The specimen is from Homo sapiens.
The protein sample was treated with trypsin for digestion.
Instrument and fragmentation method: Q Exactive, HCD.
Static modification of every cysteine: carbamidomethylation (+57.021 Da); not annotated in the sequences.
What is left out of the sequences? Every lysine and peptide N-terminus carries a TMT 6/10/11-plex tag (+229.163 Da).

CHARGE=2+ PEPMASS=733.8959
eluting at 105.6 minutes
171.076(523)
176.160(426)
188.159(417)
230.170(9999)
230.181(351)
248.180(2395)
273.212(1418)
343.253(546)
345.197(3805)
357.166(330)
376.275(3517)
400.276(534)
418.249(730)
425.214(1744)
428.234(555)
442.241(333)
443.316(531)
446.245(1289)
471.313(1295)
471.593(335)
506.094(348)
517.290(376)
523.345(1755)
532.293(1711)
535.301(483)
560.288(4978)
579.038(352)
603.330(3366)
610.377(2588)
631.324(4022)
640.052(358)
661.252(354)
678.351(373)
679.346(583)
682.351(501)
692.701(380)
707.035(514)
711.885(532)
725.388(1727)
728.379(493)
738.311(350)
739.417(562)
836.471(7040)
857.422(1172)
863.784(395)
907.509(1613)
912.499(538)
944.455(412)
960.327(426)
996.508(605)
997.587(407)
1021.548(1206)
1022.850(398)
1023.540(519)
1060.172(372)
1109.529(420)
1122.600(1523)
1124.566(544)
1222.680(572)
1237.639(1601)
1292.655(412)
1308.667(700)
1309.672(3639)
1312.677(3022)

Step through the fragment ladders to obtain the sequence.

For the precursor at m/z 733.8959 in charge state 2+, the neutral mass is 1465.777 Da.

The y series is read from the C-terminus and starts from water plus a proton (19.018):
y1 376.275: +357.257 = K(+229.16)
y2 523.345: +147.070 = F
y3 610.377: +87.032 = S
y4 739.417: +129.040 = E
y5 836.471: +97.054 = P
y6 907.509: +71.038 = A
y7 1021.548: +114.039 = N
y8 1122.600: +101.052 = T
Remainder from the last y ion to MH+: 344.18 = D with the terminal +229.16

b ladder as read from the N-terminus, with a proton (1.007) as the base:
b1 345.197: +344.190 = D with the terminal +229.16
b2 446.245: +101.048 = T
b3 560.288: +114.043 = N
b4 631.324: +71.036 = A
b5 728.379: +97.055 = P
b6 857.422: +129.043 = E
b7 944.455: +87.033 = S
Taking water and the last b ion from MH+ leaves 504.32 = a gap that fits F + K(+229.16) (order open)

DTNAPESFK, calculated mass 1465.782 Da, is the peptide that was matched.

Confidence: firm
Interpreted peaks: tag ion (230.170) | b1 (345.197) | y1 (376.275) | a2 (418.249) | b2-H2O (428.234) | b2 (446.245) | y2 (523.345) | a3 (532.293) | b3 (560.288) | a4 (603.330) | y3 (610.377) | b4 (631.324) | prec-NH3(2+) (725.388) | b5 (728.379) | y4 (739.417) | y5 (836.471) | b6 (857.422) | y6 (907.509) | b7 (944.455) | y7 (1021.548) | y8 (1122.600)